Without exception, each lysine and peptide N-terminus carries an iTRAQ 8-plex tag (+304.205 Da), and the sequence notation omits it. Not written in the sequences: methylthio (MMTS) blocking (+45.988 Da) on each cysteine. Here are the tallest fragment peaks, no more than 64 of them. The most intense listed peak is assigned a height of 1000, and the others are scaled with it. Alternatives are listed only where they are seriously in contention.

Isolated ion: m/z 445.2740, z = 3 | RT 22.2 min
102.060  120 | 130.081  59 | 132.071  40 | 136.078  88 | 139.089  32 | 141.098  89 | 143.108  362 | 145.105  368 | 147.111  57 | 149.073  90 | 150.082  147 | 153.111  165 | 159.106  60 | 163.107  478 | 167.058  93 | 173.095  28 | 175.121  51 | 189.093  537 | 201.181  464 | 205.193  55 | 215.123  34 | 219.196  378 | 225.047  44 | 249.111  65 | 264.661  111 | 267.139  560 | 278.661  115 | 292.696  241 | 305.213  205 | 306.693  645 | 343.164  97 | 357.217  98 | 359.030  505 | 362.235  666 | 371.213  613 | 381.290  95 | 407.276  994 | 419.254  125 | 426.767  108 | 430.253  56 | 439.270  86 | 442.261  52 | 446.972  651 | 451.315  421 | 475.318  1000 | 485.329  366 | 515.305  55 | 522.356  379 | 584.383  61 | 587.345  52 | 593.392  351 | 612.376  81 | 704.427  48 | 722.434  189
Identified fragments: y1 +K (451.315), y2 +A (522.356), y3 +A (593.392), y4 +E (722.434), y5^2 +H (430.253), b1 +G (362.235), b2 +L (475.318), b3 +H (612.376), b3^2 (306.693), b4^2 +E (371.213), y4-18 (704.427), a3 (584.383), precursor-18^3 (439.270), intact tag (305.213)
Candidate: GLHEAAK
Confidence: very strong, 99%
Elemental formula: C45[13C]14H100N16[15N]2O16
Theoretical neutral mass: 1332.7975 Da
Precursor mass error: +2.0 ppm
Bonds covered: 6 of 6
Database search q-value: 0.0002
Residues whose order the peaks leave open: none

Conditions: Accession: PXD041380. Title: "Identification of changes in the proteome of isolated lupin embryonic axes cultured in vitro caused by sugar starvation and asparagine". The study's record names Lupinus albus and Lupinus mutabilis. Experimental condition: material: embryonic axes; time: 96 h in vitro culture; medium: Heller medium. For digestion, trypsin was used. Note that the instrument was Q Exactive.